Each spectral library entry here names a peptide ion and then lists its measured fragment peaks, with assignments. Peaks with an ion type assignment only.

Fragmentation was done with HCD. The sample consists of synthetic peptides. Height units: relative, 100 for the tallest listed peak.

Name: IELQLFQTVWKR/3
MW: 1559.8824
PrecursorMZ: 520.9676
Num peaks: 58
101.0710 10 imm Q
102.0549 5 imm E
120.0807 39 imm F
159.0915 7 imm W
173.1281 2 internal TV-CO
175.1187 37 y1
201.1228 2 internal TV
214.1547 19 internal LQ-CO
215.1387 100 a2
225.1230 25 b2-H2O
233.1641 11 internal LF-CO
242.1496 64 internal LQ
243.1331 77 b2
261.1591 6 internal LF
276.1343 10 internal FQ
286.1883 3 y2-NH3
303.2127 13 y2
315.1820 5 internal WK
338.2066 4 b3-H2O
353.1809 26 internal ELQ-H2O
355.2337 12 internal LQL
356.2207 4 b3
359.1711 3 internal FQT-H2O
371.1916 17 internal ELQ
377.1784 2 internal FQT
389.2177 9 internal QLF
400.2306 7 y6-H2O 2+
400.7250 11 y6-NH3 2+
409.2378 5 y6 2+
466.2640 6 b4-H2O
472.2640 11 y3-NH3
473.7658 4 y7-H2O 2+
482.7700 10 y7 2+
484.2761 10 b4
489.2927 42 y3
539.3129 12 y8 2+
571.3300 4 y4-NH3
588.3610 28 y4
594.3359 18 y9-H2O 2+
594.8324 26 y9-NH3 2+
597.3608 3 b5
603.3445 5 y9 2+
659.8898 5 y10 2+
671.3962 3 y5-H2O
672.3783 5 y5-NH3
689.4077 63 y5
715.4023 2 y11-H2O 2+
799.4554 8 y6-H2O
800.4449 21 y6-NH3
817.4677 51 y6
946.5272 3 y7-H2O
947.5148 7 y7-NH3
964.5350 78 y7
1059.6139 3 y8-H2O
1060.5981 6 y8-NH3
1077.6198 50 y8
1188.6565 5 y9-NH3
1205.6838 6 y9
Probability: 99%

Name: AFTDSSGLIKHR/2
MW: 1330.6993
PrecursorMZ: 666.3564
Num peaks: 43
110.0708 6 imm H
120.0808 84 imm F
158.0919 4 y1-NH3
175.1188 53 y1
189.0857 5 internal TD-CO
191.1178 100 a2
199.0720 4 internal TD-H2O
203.0666 3 internal DS
217.0817 17 internal TD
219.1124 42 b2
221.1285 6 internal FT-CO
242.1873 3 internal IK
249.1240 6 internal FT
258.1444 3 internal SGL
286.1024 4 internal TDS-H2O
295.1519 6 y2-NH3
302.1494 4 b3-H2O
304.1139 5 internal TDS
312.1773 28 y2
320.1622 8 b3
345.1782 4 internal SSGL
346.1414 4 internal FTD-H2O
362.2379 4 y6 2+
364.1507 5 internal FTD
405.7532 9 y7 2+
423.2479 7 y3-NH3
440.2733 39 y3
449.2672 19 y8 2+
506.7858 7 y9 2+
553.3575 31 y4
557.3052 13 y10 2+
621.8344 4 y11-H2O 2+
630.8480 5 y11 2+
657.3458 7 precursor-H2O 2+
706.4329 4 y6-NH3
723.4641 41 y6
810.4955 39 y7
879.5208 5 y8-H2O
897.5256 67 y8
995.5421 7 y9-NH3
1002.5195 3 b10-H2O
1012.5507 51 y9
1113.6011 59 y10
Probability: 99%

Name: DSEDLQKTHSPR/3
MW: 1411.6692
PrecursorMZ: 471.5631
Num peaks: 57
110.0714 4 imm H
175.0712 70 a2
175.1184 7 y1
185.0555 13 b2-H2O
189.0869 11 internal SE-CO
199.0711 9 internal SE-H2O
201.1232 12 internal DL-CO
203.0661 32 b2
217.0816 9 internal SE
227.0662 4 internal ED-H2O
229.1180 6 internal DL
242.1499 7 internal LQ
245.0766 11 internal ED
248.6347 9 y4 2+
255.1437 2 y2-NH3
257.1611 3 internal QK
272.1714 20 y2
290.1523 2 y5-H2O 2+
299.1584 7 y5 2+
314.0977 17 b3-H2O
332.1082 10 b3
340.1509 4 internal EDL-H2O
341.1933 2 y3-H2O
354.1984 2 y6-H2O 2+
354.6968 3 y6-NH3 2+
357.1768 6 internal DLQ
358.1602 3 internal EDL
359.2033 40 y3
361.1957 4 y9 3+
363.2057 16 y6 2+
404.2115 3 y10 3+
418.2299 22 y7-H2O 2+
418.7235 34 y7-NH3 2+
427.2333 19 y7 2+
429.1242 5 b4-H2O
433.2205 22 y11 3+
447.1352 7 b4
465.5599 14 precursor-H2O 3+
474.7737 5 y8-H2O 2+
478.2495 4 y4-H2O
483.7771 50 y8 2+
486.2178 2 internal EDLQ
496.2624 41 y4
532.2878 15 y9-H2O 2+
532.7815 16 y9-NH3 2+
541.2907 100 y9 2+
579.2964 7 y5-H2O
580.2873 3 y5-NH3
596.8068 44 y10-H2O 2+
597.3084 89 y5
605.8118 73 y10 2+
640.3250 4 y11-H2O 2+
649.3274 19 y11 2+
707.3934 2 y6-H2O
725.4044 37 y6
836.4420 3 y7-NH3
853.4630 11 y7
Probability: 99%

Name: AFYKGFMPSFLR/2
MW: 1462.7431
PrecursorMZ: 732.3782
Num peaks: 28
120.0810 8 imm F
136.0758 17 imm Y
157.1083 2 y1-H2O
175.1191 5 y1
191.1177 10 a2
219.1128 19 b2
288.2045 1 y2
292.1655 32 internal YK
349.1867 1 internal YKG
382.1756 10 b3
464.2322 2 internal KGFM
510.2696 4 b4
522.3057 2 y4
533.2827 2 y9-NH3 2+
541.7947 34 y9 2+
567.2906 7 b5
602.3274 1 y5-NH3
619.3568 32 y5
623.3263 37 y10 2+
686.3708 4 a6
696.8632 7 y11 2+
714.3664 12 b6
750.3981 20 y6
845.4020 9 b7
897.4644 16 y7
954.4864 100 y8
1082.5802 17 y9
1245.6541 7 y10
Probability: 99%